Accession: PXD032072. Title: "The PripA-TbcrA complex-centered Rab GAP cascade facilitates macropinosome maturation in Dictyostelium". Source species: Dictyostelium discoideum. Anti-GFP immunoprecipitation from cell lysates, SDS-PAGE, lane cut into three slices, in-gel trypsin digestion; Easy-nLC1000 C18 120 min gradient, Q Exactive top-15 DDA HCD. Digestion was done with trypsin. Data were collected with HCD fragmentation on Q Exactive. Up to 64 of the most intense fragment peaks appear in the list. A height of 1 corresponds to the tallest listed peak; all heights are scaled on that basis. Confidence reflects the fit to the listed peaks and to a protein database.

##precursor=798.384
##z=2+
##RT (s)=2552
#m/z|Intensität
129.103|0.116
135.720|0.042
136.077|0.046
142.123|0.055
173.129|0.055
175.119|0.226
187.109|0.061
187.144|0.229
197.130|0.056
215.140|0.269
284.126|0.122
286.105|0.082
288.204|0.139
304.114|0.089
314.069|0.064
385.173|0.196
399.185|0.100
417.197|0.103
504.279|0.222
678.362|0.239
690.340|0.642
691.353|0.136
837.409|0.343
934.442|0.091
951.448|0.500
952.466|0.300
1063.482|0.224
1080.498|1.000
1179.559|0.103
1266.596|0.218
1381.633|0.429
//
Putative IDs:
1. ITDSVENFGESEIR (prob. 99%)
PTMs: none; Chemical formula: C67H106N18O27; Monoisotopic mass: 1594.7475 Da; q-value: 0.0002; Organism: Dictyostelium discoideum; Observed mass: 1594.753 Da; Residues whose order the peaks leave open: I1-T2, G9-E10, S11-E12
Identified fragments: y9 (1080.498) | y6 (690.340) | y8 (951.448) | y12 (1381.633) | y7 (837.409) | b2 (215.140) | a2 (187.144) | y1 (175.119) | y9-NH3 (1063.482) | y4 (504.279) | y11 (1266.596) | y2 (288.204) | b4 (417.197) | y10 (1179.559) | b4-H2O (399.185) | y8-NH3 (934.442) | int. TDS (304.114) | int. TDS-H2O (286.105) | int. SV (187.109) | b2-H2O (197.130)